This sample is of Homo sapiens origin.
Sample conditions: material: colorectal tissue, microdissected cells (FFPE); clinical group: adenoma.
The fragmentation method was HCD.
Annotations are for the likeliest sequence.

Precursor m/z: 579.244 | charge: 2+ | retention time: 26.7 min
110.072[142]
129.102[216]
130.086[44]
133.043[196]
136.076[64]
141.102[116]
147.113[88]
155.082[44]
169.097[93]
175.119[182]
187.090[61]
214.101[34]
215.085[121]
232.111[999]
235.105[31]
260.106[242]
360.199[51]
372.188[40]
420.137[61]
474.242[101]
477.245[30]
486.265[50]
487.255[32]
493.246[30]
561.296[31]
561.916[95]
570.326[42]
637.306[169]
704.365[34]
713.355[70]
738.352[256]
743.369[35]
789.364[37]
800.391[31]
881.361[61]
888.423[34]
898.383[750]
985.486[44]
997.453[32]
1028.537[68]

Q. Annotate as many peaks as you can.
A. 175.119 y1, 360.199 y3, 474.242 y4, 637.306 y5, 738.352 y6, 898.383 y7, 997.453 y8, 260.106 b2, 420.137 b3, 881.361 y7-NH3, 133.043 a1, 232.111 a2, 136.076 immonium Y

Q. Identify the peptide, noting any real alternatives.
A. C[Carbamidomethyl]VC[Carbamidomethyl]TYNGQR (prob. 99%)